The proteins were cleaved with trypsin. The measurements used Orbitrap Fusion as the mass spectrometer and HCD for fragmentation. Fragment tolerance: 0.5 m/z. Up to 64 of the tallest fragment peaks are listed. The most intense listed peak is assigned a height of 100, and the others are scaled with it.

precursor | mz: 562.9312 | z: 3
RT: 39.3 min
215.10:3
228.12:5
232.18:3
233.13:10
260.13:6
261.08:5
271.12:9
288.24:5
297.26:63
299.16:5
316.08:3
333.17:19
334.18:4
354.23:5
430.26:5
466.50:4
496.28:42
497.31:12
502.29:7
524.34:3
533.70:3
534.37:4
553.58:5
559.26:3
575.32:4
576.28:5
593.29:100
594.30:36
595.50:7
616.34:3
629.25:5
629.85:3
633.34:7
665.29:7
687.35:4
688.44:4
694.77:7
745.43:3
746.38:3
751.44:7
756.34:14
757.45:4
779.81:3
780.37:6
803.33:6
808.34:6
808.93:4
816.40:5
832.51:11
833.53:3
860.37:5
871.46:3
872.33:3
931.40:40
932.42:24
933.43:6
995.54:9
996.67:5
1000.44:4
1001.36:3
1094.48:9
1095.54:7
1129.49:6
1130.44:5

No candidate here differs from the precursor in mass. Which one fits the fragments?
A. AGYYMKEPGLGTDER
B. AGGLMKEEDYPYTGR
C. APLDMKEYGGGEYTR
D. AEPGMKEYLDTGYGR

Candidate B: AGGLMKEEDYPYTGR. The counts of b and y ions that match are 4 for A, 21 for B, 1 for C and 4 for D.

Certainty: 99%
Matched peaks:
y5+ 593.29
y5++ 297.26
y4+ 496.28
b9+ 931.40
y5+ isotope 594.30
b9+ isotope 932.42
y3+ 333.17
y6+ 756.34
y4+ isotope 497.31
b10+ 1094.48
a4+ 271.12
y12++ 751.44
y11++ 694.77
b10+ isotope 1095.54
y9+ 1129.49
y14++ 808.34
y10++ 629.25
y5-NH3+ 576.28
b8+ 816.40
b4+ 299.16
y9+ isotope 1130.44
b5+ 430.26
b7+ 687.35
y6+ isotope 757.45
y5-H2O+ 575.32
y8+ 1000.44
y13++ 779.81
y7+ 871.46
y8+ isotope 1001.36
y2+ 232.18
y2-NH3+ 215.10